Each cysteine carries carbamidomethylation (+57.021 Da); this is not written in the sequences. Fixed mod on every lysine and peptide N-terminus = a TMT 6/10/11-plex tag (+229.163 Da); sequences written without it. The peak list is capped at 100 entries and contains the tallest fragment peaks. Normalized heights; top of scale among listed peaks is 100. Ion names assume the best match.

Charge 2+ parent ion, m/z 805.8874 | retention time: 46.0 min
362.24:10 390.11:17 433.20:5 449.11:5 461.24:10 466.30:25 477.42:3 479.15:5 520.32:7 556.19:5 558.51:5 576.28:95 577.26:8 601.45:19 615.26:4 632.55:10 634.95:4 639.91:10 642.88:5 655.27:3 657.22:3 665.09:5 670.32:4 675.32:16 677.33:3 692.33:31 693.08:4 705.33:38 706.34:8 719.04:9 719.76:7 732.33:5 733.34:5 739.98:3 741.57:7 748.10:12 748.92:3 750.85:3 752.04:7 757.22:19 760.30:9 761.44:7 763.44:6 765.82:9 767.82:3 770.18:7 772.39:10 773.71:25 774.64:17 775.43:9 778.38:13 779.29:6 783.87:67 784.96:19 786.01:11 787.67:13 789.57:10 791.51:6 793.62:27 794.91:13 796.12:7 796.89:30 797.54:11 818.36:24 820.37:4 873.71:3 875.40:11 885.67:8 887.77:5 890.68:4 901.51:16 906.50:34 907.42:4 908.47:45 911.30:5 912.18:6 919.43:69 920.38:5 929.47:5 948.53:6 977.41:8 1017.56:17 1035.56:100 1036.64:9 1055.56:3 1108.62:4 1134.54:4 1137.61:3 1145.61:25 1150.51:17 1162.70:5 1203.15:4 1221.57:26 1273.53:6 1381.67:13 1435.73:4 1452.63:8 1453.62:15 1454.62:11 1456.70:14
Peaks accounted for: 362.24 [a1], 390.11 [b1], 433.20 [a2], 461.24 [b2], 466.30 [y3], 576.28 [b3], 675.32 [y5-17], 677.33 [a4], 692.33 [y5], 705.33 [b4], 706.34 [b4 13C], 796.89 [precursor-18^2], 818.36 [b5], 901.51 [b6-18], 906.50 [y7], 907.42 [y7 13C], 919.43 [b6], 920.38 [b6 13C], 1017.56 [y8-18], 1035.56 [y8], 1036.64 [y8 13C], 1145.61 [b8], 1150.51 [y9], 1221.57 [y10], 1273.53 [b9]
Proposed peptide: CADELTPEQYR
Conf.: firm, 99%
Not ruled out: -
Modified residues: only the fixed ones | Elemental formula: C65[13C]4H108N17[15N]O24S | Calculated monoisotopic mass: 1609.7609 Da | Bonds covered: 8 of 10 | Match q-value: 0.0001 | Species: Homo sapiens

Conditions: The specimen is from Homo sapiens. Sample details: fraction: 5. Cleavage enzyme: trypsin. MS/MS on Orbitrap Fusion Lumos, fragmentation by CID. Fragment tolerance: 0.5 m/z.